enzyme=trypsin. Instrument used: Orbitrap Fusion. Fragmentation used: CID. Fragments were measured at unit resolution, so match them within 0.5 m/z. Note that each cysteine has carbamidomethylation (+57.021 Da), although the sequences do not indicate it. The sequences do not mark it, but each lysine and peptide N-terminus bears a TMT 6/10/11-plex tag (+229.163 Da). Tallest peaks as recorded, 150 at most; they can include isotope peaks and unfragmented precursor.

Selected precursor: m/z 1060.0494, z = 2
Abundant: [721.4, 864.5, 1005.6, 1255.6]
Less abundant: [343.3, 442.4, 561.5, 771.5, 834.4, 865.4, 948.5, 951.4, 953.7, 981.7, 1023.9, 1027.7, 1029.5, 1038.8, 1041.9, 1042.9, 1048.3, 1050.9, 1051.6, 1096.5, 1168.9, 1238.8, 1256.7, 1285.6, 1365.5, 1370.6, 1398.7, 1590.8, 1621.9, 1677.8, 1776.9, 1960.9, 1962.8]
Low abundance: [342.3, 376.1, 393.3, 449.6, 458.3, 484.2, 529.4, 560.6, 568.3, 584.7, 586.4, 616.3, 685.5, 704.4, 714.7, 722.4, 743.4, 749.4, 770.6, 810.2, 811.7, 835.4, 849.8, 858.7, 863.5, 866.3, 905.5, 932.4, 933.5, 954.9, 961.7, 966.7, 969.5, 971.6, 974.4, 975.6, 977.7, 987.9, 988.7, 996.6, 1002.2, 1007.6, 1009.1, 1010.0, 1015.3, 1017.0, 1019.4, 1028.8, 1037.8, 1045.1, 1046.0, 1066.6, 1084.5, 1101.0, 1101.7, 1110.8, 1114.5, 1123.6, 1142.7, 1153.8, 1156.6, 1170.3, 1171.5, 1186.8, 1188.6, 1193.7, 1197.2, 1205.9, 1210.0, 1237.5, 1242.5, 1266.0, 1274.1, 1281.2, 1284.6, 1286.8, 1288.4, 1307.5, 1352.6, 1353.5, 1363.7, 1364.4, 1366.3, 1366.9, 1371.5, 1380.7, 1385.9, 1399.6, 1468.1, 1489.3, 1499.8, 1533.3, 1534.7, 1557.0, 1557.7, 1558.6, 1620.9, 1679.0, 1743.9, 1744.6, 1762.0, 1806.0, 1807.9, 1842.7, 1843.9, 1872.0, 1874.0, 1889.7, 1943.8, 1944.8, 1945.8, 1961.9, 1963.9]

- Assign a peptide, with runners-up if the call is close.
  LVSGYDSYGNICGQK, 0.99

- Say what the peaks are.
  [(343.3, "b1"), (442.4, "b2"), (529.4, "b3"), (561.5, "y3"), (568.3, "b4-H2O"), (586.4, "b4"), (704.4, "y4-NH3"), (721.4, "y4"), (722.4, "y4 M+1"), (749.4, "b5"), (834.4, "y5"), (835.4, "y5 M+1"), (864.5, "b6"), (865.4, "b6 M+1"), (933.5, "b7-H2O"), (948.5, "y6"), (951.4, "b7"), (1005.6, "y7"), (1050.9, "prec-H2O++"), (1096.5, "b8-H2O"), (1255.6, "y9"), (1256.7, "y9 M+1"), (1285.6, "b10"), (1286.8, "b10 M+1"), (1352.6, "y10-H2O"), (1353.5, "y10-H2O M+1"), (1370.6, "y10"), (1371.5, "y10 M+1"), (1380.7, "b11-H2O"), (1398.7, "b11"), (1399.6, "b11 M+1"), (1558.6, "b12"), (1590.8, "y12"), (1677.8, "y13"), (1679.0, "y13 M+1"), (1743.9, "b14"), (1776.9, "y14")]